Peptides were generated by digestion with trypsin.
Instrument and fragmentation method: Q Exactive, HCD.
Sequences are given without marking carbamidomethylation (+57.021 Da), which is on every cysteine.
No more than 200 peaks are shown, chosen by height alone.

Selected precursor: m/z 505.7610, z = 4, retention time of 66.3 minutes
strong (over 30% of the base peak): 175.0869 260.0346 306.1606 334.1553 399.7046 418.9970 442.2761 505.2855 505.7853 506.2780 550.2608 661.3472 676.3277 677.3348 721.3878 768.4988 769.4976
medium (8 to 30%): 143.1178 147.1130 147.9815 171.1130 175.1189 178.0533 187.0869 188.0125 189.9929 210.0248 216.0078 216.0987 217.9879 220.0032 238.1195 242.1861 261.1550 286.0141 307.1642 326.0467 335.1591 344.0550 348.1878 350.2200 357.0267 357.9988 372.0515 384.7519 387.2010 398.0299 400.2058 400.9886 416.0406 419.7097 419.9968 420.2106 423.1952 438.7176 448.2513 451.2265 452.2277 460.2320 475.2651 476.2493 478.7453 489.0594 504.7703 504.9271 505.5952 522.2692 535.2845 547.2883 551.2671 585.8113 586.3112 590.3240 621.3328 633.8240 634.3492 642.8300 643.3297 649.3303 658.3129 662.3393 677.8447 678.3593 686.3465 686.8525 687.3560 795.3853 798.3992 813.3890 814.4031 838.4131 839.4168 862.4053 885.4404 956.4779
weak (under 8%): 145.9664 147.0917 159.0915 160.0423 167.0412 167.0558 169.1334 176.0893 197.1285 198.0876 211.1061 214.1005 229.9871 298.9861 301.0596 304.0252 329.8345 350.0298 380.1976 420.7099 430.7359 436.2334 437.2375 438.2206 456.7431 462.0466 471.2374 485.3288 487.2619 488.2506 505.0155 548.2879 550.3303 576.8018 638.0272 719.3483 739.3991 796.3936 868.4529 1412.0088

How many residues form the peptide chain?
Residue count: 18.

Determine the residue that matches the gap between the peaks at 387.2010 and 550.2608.
gap=163.0598; residue=tyrosine (Y); residue mass=163.0633

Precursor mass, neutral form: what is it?
2019.015 Da. Working: subtract the proton mass 1.00728 from the m/z, then multiply by 4.

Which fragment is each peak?
550.2608 → b4
387.2010 → b3
649.3303 → b5
478.7453 → y9^2+
242.1861 → y2-H2O
147.1130 → y1
814.4031 → y7
551.2671 → b4 M+1
642.8300 → y12^2+
956.4779 → y9
686.8525 → y13^2+ M+1
621.3328 → a5
643.3297 → y12^2+ M+1
522.2692 → a4
686.3465 → y13^2+
687.3560 → y13^2+ M+2
885.4404 → y8
535.2845 → y10^2+
586.3112 → y11^2+ M+1
585.8113 → y11^2+
633.8240 → y12-H2O^2+
576.8018 → y11-H2O^2+

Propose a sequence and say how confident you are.
RTEYVSNTIAAHDNTSLK (confidence 0.99)

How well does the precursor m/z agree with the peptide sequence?
Calc. m/z 505.7578, error +6.3 ppm.

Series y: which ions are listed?
y1, y7, y8, y9, y10, y11, y12 and y13.